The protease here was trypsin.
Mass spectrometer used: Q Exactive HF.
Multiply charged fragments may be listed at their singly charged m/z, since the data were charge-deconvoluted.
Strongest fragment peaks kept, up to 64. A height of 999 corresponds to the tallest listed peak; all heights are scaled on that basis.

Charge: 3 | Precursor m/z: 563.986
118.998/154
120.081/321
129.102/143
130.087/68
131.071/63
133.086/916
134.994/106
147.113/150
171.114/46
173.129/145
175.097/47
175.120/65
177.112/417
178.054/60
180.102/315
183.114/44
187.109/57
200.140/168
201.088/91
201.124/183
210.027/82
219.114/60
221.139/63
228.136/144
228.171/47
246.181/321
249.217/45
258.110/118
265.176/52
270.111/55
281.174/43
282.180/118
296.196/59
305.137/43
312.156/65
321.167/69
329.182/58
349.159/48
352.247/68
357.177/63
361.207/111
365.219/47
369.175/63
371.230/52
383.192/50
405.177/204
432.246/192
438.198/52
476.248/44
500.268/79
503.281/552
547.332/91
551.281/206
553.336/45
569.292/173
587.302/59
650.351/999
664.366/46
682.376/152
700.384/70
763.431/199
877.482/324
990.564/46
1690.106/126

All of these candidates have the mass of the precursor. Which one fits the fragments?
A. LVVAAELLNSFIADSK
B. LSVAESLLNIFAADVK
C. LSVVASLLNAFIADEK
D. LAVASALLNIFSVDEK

Final answer: B, LSVAESLLNIFAADVK. Ion matches (b and y): 1 for A, 14 for B, 2 for C and 2 for D.

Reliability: 0.99
Explained peaks: 147.113 y_1 +K, 246.181 y_2 +V, 361.207 y_3 +D, 432.246 y_4 +A, 503.281 y_5 +A, 650.351 y_6 +F, 763.431 y_7 +I, 877.482 y_8 +N, 990.564 y_9 +L, 201.124 b_2 +LS, 371.230 b_4 +VA, 500.268 b_5 +E, 587.302 b_6 +S, 700.384 b_7 +L, 129.102 y_1-H2O, 130.087 y_1-NH3, 228.171 y_2-H2O, 183.114 b_2-H2O, 282.180 b_3-H2O, 569.292 b_6-H2O, 682.376 b_7-H2O, 173.129 a_2, 171.114 internal VA, 187.109 internal SV, 200.140 internal LN-CO, 201.088 internal AE, 219.114 internal FA, 228.136 internal LN, 258.110 internal AAD, 357.177 internal AADV, 405.177 internal FAAD, 120.081 immonium F